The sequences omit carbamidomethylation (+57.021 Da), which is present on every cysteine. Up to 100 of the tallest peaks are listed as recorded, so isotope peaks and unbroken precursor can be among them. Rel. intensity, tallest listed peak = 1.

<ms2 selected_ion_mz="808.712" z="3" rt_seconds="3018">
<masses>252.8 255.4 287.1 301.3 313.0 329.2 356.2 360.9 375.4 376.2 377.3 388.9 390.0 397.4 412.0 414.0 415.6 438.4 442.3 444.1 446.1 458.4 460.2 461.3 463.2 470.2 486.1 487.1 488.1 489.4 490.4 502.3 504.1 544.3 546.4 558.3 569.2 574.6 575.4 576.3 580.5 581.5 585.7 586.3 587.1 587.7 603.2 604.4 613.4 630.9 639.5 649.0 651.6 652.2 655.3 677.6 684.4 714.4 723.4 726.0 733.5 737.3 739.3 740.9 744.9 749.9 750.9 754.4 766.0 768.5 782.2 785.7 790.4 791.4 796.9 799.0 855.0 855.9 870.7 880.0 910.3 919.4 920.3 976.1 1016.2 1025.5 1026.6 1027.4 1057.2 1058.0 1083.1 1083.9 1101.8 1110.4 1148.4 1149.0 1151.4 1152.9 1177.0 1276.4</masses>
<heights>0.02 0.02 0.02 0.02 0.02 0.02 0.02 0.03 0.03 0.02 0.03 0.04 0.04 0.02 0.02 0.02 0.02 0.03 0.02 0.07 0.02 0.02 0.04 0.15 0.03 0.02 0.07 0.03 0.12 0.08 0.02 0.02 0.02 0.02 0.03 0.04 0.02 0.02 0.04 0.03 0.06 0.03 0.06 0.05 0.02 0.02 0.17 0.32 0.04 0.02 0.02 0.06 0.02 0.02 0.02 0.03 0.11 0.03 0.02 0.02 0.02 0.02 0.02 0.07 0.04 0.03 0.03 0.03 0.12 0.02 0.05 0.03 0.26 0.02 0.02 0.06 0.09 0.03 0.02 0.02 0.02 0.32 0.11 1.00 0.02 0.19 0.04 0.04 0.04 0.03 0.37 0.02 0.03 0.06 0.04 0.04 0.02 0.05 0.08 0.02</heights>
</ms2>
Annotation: y6 739.3, y13 2+ 649.0, y15 2+ +LA 740.9, y16 2+ +V 790.4, y17 2+ +E 855.0, y18 2+ +E 919.4, y19 2+ +L 976.1, y20 2+ +V 1025.5, y21 2+ +D 1083.1, y22 3+ +M 766.0, y23 2+ +G 1177.0, y5-H2O 558.3, y12-H2O 2+ 604.4
Leading candidate: AGMDVLEEVLAAGEGEGGYEDKGK
P(correct): 0.99
Mods: none
Elemental formula: C102H162N26O40S
Cleavages seen: 11 of 23
Observed mass: 2423.114 Da

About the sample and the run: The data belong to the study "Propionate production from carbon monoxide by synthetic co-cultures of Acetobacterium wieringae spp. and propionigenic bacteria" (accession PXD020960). Species in the dataset: Acetobacterium wieringae and Anaerotignum neopropionicum DSM 3847. Recorded for this sample: strain: Acetobacterium wieringae strain JM + Anaerotignum neopropionicum DSM 3847; material: cell pellet; treatment: carbon monoxide with 20 mM acetate; medium: basal medium with 1 mM formate, 0.1 g/L yeast extract, 20 mM acetate, CO/N2/CO2 (50:30:20) headspace; time: day 15; extract: SDS lysate, in-gel trypsin digest; fraction: gel slice 3. The sample was digested using trypsin. Spectra were recorded on LTQ Orbitrap using CID fragmentation. Fragment m/z values are accurate only to about 0.5.